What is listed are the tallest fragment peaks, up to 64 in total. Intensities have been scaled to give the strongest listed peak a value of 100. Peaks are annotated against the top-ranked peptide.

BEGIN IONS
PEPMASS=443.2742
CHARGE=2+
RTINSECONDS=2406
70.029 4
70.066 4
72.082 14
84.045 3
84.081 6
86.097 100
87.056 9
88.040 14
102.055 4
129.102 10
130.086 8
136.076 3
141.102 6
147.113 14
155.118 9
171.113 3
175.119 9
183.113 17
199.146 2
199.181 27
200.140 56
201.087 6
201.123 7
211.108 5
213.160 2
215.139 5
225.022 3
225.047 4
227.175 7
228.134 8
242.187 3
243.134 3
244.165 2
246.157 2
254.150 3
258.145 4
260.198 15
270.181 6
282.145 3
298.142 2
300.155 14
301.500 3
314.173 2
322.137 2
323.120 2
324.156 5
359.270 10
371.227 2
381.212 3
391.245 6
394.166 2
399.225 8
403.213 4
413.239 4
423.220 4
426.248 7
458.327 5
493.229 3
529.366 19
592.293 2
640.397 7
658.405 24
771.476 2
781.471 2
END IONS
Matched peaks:
| m/z | ion |
|---|---|
| 147.11 | y1 |
| 260.20 | y2 |
| 359.27 | y3 |
| 458.33 | y4 |
| 529.37 | y5 |
| 658.41 | y6 |
| 228.13 | b2 |
| 129.10 | y1-H2O |
| 130.09 | y1-NH3 |
| 242.19 | y2-H2O |
| 640.40 | y6-H2O |
| 211.11 | b2-NH3 |
| 87.06 | a1 |
| 200.14 | a2 |
| 171.11 | AV internal |
| 201.09 | EA internal |
| 213.16 | VL internal |
| 215.14 | LE-CO internal |
| 243.13 | LE internal |
| 270.18 | AVV internal |
| 282.15 | EAV-H2O internal |
| 300.16 | EAV internal |
| 314.17 | LEA internal |
| 399.23 | EAVV internal |
| 413.24 | LEAV internal |
| 72.08 | immonium V |
| 84.05 | immonium E-H2O |
| 84.08 | immonium K-NH3 |
| 86.10 | immonium L/I |
| 102.06 | immonium E |
Hits:
* NLEAVVLK, probability 0.99
Mods: none
Chemical formula: C40H72N10O12
Precursor error: +0.8 ppm
Explained intensity: 68%
Neutral mass: 884.534 Da
Order not shown by the fragments: N1-L2

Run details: The sample under study is from Streptomyces peucetius subsp. caesius. The protease used was trypsin. Note that the data were acquired on Q Exactive HF with HCD fragmentation.